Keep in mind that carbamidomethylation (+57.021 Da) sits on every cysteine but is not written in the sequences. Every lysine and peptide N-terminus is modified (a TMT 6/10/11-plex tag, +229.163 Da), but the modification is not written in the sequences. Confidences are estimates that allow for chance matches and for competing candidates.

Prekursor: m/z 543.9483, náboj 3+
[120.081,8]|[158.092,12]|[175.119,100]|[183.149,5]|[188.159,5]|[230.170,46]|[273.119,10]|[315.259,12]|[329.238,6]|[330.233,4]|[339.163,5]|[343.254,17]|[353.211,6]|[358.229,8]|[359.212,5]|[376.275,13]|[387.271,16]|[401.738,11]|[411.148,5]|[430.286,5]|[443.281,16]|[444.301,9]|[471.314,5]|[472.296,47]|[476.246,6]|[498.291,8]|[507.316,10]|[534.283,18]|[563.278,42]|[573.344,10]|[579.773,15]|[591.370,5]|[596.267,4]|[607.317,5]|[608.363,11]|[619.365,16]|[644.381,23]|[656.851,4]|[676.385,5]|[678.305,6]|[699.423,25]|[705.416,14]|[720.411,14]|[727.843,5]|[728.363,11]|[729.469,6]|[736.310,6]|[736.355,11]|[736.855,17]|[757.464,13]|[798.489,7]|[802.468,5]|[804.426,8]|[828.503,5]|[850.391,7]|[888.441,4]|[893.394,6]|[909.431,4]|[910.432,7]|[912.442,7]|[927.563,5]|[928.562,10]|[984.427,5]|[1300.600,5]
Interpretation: IEFTPIDSSVDR + a sodium ion in place of a proton (+21.982 Da) (site open), probability 90%
From protein: Hemocyanin type 1 (A0A7R6RYX0)
Precursor neutral mass: 1628.823 Da
Ions assigned: 120.08 = immonium F, 158.09 = y1-NH3+, 175.12 = y1+, 230.17 = tag ion, 273.12 = y2-NH3+, 315.26 = a1+, 343.25 = b1+, 411.15 = int. D(+21.98)SSV, 444.30 = a2+, 472.30 = b2+, 476.25 = y4+, 563.28 = y5+, 579.77 = y10++, 591.37 = a3+, 619.37 = b3+, 720.41 = b4+, 893.39 = y8-NH3+

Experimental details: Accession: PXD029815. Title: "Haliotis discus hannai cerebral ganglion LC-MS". The sample comes from Haliotis discus hannai. Sample details: run type: fraction series; material: cerebral ganglion; time of day: 00:00 (group D) and 12:00 (group L) mixed in TMT set. The digest was prepared with trypsin. Mass spectrometer LTQ FT, fragmentation HCD.